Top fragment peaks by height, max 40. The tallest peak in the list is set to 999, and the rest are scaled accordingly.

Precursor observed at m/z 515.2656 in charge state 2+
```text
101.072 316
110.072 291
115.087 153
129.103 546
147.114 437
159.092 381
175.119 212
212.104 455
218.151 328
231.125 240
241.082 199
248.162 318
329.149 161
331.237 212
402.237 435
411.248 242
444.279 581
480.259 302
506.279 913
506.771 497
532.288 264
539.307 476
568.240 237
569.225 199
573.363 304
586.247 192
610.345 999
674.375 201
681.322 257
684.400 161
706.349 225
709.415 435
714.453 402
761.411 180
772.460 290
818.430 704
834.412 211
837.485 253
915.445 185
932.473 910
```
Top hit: PNGSTEPVTK
Est. probability: 99%
Mods: none; Elemental formula: C43H72N12O17; Calculated mass: 1028.5138 Da; Matched intensity: 32%; Cleavages seen: 7 of 9; Source protein: Large ribosomal subunit protein uL22 (rplV, A0A8S0XAN2); Species: Acididesulfobacillus acetoxydans; Observed mass: 1028.517 Da
Fragment assignments: y(1)-H2O = 129.103, y(1) = 147.114, b(2) = 212.104, y(2) = 248.162, b(6)-H2O = 568.240, b(6)-NH3 = 569.225, b(6) = 586.247, y(6) = 674.375, y(7) = 761.411, y(8) = 818.430, y(9)-NH3 = 915.445, y(9) = 932.473

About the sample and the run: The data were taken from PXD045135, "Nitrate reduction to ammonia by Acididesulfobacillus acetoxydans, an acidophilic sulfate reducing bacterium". Sample: Acididesulfobacillus acetoxydans. Experimental condition: strain: DSM 29876; material: cells; medium: anoxic basal medium with glycerol and yeast extract; time: mid-exponential phase; treatment: sulfate as electron acceptor (20 mM sulfate). Digestion of the proteins employed trypsin. Note that the data were acquired on Orbitrap Exploris 480 with HCD fragmentation.